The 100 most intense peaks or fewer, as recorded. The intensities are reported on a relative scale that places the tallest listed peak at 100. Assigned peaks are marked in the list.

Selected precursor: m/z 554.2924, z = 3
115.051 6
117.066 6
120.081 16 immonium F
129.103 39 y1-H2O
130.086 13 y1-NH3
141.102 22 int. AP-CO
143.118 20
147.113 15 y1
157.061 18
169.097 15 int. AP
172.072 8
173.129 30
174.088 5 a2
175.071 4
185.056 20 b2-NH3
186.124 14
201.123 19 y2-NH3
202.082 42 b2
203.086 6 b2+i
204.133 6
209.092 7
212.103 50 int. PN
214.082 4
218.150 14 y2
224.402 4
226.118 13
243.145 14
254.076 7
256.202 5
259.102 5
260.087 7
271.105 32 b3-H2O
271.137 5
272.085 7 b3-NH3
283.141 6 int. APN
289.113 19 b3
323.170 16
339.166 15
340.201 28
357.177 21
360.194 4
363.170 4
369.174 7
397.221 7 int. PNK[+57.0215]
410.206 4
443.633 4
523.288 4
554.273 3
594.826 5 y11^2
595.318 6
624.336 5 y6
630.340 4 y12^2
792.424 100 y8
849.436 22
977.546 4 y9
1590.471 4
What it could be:
#1 SNSIAPNK[+57.0215]PASATFAK (75%)
#2 something else (25%)
Measured neutral mass: 1659.855 Da

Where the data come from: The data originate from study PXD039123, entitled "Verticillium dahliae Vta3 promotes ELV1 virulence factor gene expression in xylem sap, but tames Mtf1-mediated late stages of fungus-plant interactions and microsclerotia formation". In terms of species, the sample is from Verticillium dahliae JR2. Mycelium grown 5 days in potato dextrose medium; protein extraction, GFP-Trap agarose pull-down, chloroform-methanol extraction, trypsin digest with RapiGest, StageTip cleanup; nanoLC-MS/MS on Q Exactive HF (HCD), MaxQuant/Perseus label-free analysis. Sample conditions: strain: JR2; material: mycelium; medium: potato dextrose medium; time: 5 days growth; extract: GFP-Trap pull-down eluate. Protease for the digest: trypsin. The instrument was Q Exactive HF. Fragment peaks have been charge-reduced to 1+ wherever their charge could be determined.